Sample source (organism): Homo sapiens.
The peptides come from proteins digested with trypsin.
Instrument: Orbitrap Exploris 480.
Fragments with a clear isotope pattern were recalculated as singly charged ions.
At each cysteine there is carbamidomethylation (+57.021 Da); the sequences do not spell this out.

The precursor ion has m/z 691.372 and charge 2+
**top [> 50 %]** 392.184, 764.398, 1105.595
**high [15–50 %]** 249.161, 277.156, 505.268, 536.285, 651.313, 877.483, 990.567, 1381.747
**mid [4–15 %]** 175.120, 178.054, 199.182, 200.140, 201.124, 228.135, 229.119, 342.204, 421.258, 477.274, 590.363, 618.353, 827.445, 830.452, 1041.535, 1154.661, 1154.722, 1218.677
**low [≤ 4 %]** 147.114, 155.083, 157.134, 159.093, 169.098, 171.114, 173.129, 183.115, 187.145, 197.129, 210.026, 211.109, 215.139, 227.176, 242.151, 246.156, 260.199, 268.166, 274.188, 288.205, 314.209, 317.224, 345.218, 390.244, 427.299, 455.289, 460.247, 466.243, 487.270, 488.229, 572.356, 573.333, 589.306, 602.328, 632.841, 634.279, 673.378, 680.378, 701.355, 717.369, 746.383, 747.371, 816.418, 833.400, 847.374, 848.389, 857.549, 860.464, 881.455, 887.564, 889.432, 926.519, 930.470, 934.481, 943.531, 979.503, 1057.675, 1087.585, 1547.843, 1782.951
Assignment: YLDLILN[Deamidated]DFVR
Conf.: high
Monoisotopic mass: 1380.7289 Da
Cleavages seen: 10 of 10
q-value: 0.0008
Protein's organism: Homo sapiens
Fragment assignments: 764.398 = y6, 1105.595 = y9, 392.184 = b3, 877.483 = y7, 249.161 = a2, 651.313 = y5, 990.567 = y8, 505.268 = b4, 536.285 = y4, 277.156 = b2, 1381.747 = p, 342.204 = internal LDL, 477.274 = a4, 421.258 = y3, 175.120 = y1, 1218.677 = y10, 618.353 = b5, 229.119 = internal LD, 199.182 = internal LI-CO, 201.124 = internal LD-CO, 227.176 = internal LI, 455.289 = internal LDLI, 747.371 = y6-NH3, 1087.585 = y9-H2O, 746.383 = y6-H2O, 487.270 = y8-NH3++, 274.188 = y2